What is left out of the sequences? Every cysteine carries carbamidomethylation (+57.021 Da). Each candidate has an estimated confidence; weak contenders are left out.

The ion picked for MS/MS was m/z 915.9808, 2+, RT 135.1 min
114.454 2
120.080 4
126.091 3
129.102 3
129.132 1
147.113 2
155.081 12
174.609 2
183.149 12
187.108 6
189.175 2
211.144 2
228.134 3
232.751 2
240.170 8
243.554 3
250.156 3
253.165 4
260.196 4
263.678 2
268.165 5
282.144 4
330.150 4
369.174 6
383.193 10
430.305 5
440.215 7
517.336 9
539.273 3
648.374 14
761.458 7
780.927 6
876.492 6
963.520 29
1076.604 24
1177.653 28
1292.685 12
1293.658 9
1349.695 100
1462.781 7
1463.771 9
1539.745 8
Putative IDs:
1) DVGPIGDTLSDLMSK[Acetyl]LK (very likely, 90%)
Chemical formula: C79H135N19O28S; Calculated mass: 1829.9445 Da; Intensity explained: 79%; Bonds covered: 13 of 16; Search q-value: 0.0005; Protein's organism: Staphylococcus aureus; Observed mass: 1829.947 Da; Order taken from the database: D1-P4
Identified fragments: 1349.695: y12; 963.520: y8; 1177.653: y10; 1076.604: y9; 648.374: y5; 183.149: int(PI-CO); 1292.685: y11; 155.081: int(GP); 383.193: int(PIGD); 517.336: y4; 761.458: y6; 1462.781: y13; 187.108: a2; 876.492: y7; 369.174: b4; 268.165: int(GPI); 430.305: y3; 260.196: y2; 539.273: b6; 126.091: Imm-K(ac)-NH3; 129.102: y1-H2O; 211.144: int(PI); 147.113: y1

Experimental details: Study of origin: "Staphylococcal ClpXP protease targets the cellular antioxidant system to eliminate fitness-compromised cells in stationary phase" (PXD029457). In terms of species, the sample is from Staphylococcus aureus. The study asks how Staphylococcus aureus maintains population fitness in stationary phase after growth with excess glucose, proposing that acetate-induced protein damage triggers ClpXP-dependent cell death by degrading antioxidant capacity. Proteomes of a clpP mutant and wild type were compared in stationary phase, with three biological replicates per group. Proteolytic enzyme: trypsin. Spectra were acquired on Orbitrap Fusion Lumos.